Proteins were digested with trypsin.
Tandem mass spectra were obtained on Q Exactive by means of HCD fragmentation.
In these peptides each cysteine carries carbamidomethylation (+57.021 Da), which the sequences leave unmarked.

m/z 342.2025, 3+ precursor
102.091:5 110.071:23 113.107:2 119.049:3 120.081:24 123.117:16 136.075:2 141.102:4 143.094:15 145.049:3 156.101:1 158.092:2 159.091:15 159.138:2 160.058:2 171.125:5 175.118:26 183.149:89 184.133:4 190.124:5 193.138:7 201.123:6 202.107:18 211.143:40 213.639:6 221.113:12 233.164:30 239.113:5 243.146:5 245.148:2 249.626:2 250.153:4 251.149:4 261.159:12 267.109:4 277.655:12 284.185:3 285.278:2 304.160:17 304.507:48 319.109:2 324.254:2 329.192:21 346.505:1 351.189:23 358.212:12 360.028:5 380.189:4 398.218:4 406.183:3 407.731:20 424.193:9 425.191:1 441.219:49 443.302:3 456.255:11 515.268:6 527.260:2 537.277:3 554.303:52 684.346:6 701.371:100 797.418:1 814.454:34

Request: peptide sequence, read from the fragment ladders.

Precursor at m/z 342.2025 and 3+, hence neutral mass 1023.586 Da.

From the C-terminus, the y series, with water plus one proton (19.018) as its origin:
y1 175.118: +156.100 = R
y2 304.160: +129.042 = E
y3 441.219: +137.059 = H
y4 554.303: +113.084 = L/I
y5 701.371: +147.068 = F
y6 814.454: +113.083 = L/I
Remaining mass between the last y ion and MH+: 210.14 = maybe L/I + P; order not shown

Sequence with mass gaps: [210.14 Da]LFLHER. L stands for leucine or isoleucine, which have the same mass.

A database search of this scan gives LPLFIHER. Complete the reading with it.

LP accounts for the 210.14 gap (calc. 210.137).
Its calculated mass is 1023.587 Da, and the precursor gives 1023.586.

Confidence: confident, 99%
Ions assigned: 175.118 -> y1+ | 304.160 -> y2+ | 441.219 -> y3+ | 221.113 -> y3++ | 554.303 -> y4+ | 277.655 -> y4++ | 701.371 -> y5+ | 351.189 -> y5++ | 814.454 -> y6+ | 407.731 -> y6++ | 456.255 -> y7++ | 304.507 -> y7+++ | 211.143 -> b2+ | 158.092 -> y1-NH3+ | 424.193 -> y3-NH3+ | 537.277 -> y4-NH3+ | 684.346 -> y5-NH3+ | 183.149 -> a2+ | 233.164 -> int(LF-CO) | 239.113 -> int(HE-CO) | 251.149 -> int(IH) | 261.159 -> int(LF) | 267.109 -> int(HE) | 358.212 -> int(PLF) | 380.189 -> int(IHE) | 398.218 -> int(FIH) | 527.260 -> int(FIHE) | 110.071 -> Imm-H | 120.081 -> Imm-F